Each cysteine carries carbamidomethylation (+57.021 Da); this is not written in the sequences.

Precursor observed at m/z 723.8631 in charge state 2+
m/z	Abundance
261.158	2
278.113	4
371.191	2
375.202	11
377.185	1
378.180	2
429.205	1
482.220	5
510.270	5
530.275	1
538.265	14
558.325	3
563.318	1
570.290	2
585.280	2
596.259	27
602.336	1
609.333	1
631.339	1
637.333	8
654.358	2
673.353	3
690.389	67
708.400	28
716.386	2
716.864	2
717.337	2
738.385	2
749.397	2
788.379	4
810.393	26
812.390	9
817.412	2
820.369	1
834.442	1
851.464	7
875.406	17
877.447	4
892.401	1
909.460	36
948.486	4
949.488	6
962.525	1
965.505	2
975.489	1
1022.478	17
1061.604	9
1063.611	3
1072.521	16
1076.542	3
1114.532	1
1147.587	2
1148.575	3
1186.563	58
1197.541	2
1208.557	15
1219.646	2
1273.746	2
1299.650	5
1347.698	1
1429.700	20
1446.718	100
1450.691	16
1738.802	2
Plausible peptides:
#1 FINYVK[hydroxyisobutyryl]NCFR	90%
Source protein: Nucleophosmin (Npm1, Q61937)
Taxon: Mus musculus
Observed mass: 1445.712 Da
Residues whose order the peaks leave open: C8-R10
What each peak is: 1446.718 p; 1186.563 y8; 909.460 y6; 596.259 y4; 810.393 y5; 1072.521 y7; 538.265 b4; 375.202 b3; 637.333 b5; 851.464 b6; 510.270 a4; 482.220 y3; 1299.650 y9; 948.486 b7-NH3; 261.158 b2; 965.505 b7; 834.442 b6-NH3

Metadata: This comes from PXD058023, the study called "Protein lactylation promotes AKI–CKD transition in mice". Sample: Mus musculus. Sample conditions: material: kidney. The digest was prepared with trypsin. Acquisition instrument: timsTOF Pro. Fragment m/z values are singly charged equivalents where a charge could be assigned, and as recorded otherwise.